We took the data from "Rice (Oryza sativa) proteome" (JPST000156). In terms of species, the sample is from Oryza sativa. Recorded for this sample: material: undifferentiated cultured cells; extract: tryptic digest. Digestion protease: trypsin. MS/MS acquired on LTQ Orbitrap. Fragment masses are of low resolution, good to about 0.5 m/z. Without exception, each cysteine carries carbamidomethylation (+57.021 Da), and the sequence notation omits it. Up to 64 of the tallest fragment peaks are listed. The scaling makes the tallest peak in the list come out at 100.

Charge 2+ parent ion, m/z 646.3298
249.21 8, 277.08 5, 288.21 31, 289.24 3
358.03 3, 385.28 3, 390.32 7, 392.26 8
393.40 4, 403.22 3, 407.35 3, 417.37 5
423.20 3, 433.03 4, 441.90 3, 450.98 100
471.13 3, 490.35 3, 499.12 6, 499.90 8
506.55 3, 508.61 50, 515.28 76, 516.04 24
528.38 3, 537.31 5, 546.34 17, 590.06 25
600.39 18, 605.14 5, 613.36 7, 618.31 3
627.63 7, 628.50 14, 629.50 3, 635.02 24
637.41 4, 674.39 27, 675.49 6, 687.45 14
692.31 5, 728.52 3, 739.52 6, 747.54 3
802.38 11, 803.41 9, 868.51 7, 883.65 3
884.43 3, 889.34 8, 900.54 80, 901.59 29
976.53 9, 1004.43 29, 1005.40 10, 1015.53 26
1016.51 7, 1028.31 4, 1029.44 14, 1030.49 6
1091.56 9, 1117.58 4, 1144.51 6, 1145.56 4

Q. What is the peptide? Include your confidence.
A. LYDPEKEELR (99%)

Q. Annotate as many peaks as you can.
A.
249.21 → a2
277.08 → b2
288.21 → y2
392.26 → b3
417.37 → y3
450.98 → y7++
508.61 → y8++
528.38 → y4-H2O
546.34 → y4
590.06 → y9++
600.39 → b5-H2O
618.31 → b5
637.41 → prec-H2O++
674.39 → y5
675.49 → y5 isotope
728.52 → b6-H2O
803.41 → y6
900.54 → y7
901.59 → y7 isotope
1004.43 → b8
1005.40 → b8 isotope
1015.53 → y8
1016.51 → y8 isotope
1117.58 → b9